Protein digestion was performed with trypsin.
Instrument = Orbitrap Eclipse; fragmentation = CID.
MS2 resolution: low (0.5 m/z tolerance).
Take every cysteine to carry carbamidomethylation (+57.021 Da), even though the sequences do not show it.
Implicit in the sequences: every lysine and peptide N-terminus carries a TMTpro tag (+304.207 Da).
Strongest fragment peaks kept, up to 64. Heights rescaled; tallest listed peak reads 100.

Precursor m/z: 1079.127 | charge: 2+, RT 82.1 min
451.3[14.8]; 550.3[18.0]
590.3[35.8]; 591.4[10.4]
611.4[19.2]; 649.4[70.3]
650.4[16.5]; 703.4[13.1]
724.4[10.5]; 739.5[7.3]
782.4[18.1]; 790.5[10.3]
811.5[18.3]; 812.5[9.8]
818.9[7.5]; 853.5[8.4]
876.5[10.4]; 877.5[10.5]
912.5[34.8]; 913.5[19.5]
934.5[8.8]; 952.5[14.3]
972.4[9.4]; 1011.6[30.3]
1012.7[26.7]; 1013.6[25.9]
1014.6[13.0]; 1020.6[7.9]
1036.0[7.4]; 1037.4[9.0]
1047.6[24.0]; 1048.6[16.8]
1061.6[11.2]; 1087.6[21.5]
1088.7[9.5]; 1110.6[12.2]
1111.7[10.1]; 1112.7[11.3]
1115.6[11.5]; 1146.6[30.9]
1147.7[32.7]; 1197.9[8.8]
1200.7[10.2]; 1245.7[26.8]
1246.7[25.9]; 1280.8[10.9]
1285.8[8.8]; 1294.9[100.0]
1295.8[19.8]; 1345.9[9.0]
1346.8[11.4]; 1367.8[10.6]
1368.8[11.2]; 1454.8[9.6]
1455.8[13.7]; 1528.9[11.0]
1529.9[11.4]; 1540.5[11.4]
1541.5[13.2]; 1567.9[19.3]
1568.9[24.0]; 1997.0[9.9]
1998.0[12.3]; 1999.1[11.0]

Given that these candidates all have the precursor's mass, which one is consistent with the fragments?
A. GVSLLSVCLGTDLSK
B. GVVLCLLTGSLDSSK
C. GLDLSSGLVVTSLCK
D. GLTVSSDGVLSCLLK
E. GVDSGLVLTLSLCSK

C, namely GLDLSSGLVVTSLCK.

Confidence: very strong, 99%
Labelled peaks:
- b3, 590.3
- y5, 912.5
- b9, 1146.6
- y6, 1011.6
- b10, 1245.7
- b10 M+1, 1246.7
- b8, 1047.6
- y5 M+1, 913.5
- y12, 1567.9
- y2, 611.4
- y4, 811.5
- b8 M+1, 1048.6
- y1, 451.3
- b4, 703.4
- y7, 1110.6
- b11, 1346.8
- y10 M+1, 1368.8
- b13-H2O, 1528.9
- y9, 1280.8
- y10, 1367.8
- y3, 724.4
- b6, 877.5
- b3 M+1, 591.4
- b5, 790.5
- y7 M+1, 1111.7
- y4 M+1, 812.5
- y11, 1454.8
- b7, 934.5